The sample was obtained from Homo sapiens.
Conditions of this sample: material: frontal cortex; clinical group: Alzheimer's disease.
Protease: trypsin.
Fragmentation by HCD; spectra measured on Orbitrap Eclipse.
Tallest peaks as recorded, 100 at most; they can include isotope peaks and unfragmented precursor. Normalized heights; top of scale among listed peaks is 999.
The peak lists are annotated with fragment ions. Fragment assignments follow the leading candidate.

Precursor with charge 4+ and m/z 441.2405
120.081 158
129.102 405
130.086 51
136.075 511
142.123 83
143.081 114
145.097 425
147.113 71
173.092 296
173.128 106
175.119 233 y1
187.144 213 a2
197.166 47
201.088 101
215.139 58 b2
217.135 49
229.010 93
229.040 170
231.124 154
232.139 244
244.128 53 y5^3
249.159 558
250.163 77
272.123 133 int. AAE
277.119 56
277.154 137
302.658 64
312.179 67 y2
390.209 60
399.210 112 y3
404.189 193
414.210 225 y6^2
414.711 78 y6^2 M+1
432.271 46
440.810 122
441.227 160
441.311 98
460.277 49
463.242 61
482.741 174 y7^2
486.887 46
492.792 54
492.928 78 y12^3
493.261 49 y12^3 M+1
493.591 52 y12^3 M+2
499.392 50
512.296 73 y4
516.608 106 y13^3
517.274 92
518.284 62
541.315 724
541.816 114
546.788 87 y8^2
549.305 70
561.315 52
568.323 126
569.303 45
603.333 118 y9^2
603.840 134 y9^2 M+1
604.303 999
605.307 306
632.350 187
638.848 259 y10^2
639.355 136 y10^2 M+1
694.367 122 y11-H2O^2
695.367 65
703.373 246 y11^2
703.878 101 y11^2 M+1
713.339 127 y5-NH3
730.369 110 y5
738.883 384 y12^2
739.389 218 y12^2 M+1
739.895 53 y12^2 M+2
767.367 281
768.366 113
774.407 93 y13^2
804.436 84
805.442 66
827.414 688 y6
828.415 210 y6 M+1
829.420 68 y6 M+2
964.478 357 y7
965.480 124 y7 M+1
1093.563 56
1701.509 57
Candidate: ITAAEALKHPW[+31.9898]ISHR
Est. probability: 90%
Modified residues: dioxidation on W11 | Formula: C79H124N24O22 | Monoisotopic mass: 1760.9322 Da | Intensity explained: 39% | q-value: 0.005 | Protein: Calcium/calmodulin-dependent protein kinase type II subunit alpha (CAMK2A, Q9UQM7) | Protein's organism: Homo sapiens